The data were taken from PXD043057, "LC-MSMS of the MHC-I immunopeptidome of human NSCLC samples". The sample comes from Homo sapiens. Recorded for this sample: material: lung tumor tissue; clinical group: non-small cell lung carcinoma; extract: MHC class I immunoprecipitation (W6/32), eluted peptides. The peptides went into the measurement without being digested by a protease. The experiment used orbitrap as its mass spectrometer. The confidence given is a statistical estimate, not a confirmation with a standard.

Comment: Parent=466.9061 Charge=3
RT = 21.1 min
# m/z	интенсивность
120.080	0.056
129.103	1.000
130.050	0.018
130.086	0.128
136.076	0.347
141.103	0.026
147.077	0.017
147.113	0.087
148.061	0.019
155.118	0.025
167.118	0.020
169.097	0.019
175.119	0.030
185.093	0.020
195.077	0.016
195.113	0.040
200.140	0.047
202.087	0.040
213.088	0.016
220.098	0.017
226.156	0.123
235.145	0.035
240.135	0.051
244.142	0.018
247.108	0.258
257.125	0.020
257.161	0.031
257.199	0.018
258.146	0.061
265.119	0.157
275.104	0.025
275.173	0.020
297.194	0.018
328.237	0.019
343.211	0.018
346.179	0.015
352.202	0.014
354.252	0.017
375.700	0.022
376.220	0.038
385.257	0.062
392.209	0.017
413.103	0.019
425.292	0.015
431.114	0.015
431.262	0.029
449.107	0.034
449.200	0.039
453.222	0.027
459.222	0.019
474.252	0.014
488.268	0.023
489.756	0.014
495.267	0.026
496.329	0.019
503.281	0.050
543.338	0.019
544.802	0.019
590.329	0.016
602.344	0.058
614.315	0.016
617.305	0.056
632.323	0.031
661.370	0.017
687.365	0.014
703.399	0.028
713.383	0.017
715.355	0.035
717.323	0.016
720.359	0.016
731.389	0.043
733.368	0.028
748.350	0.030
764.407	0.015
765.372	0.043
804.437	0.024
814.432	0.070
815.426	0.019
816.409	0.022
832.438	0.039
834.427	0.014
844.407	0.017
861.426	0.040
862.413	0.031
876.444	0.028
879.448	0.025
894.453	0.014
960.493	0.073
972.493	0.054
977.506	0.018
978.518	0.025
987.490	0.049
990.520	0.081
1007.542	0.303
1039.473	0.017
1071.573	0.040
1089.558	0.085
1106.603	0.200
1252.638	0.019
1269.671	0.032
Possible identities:
  EYVSRMKETQK (99%)
PTMs: none; Chemical formula: C59H99N17O20S; Error: -0.6 ppm; Intensity explained: 53%; Bonds covered: 8 of 10; Protein: Heat shock protein HSP 90-beta (HSP90AB1, P08238); Location: 471-481; Protein's organism: Homo sapiens; Observed mass: 1397.696 Da
Labelled peaks: [(147.113, "y1"), (275.173, "y2"), (376.220, "y3"), (764.407, "y6"), (1007.542, "y8"), (1106.603, "y9"), (1269.671, "y10"), (894.453, "b7"), (129.103, "y1-H2O"), (130.086, "y1-NH3"), (257.161, "y2-H2O"), (258.146, "y2-NH3"), (990.520, "y8-NH3"), (495.267, "y8-H2O^2"), (544.802, "y9-H2O^2"), (1252.638, "y10-NH3"), (275.104, "b2-H2O"), (617.305, "b5-H2O"), (748.350, "b6-H2O"), (876.444, "b7-H2O"), (265.119, "a2"), (343.211, "internal VSR"), (474.252, "internal VSRM"), (503.281, "internal SRMK"), (136.076, "Y immonium")]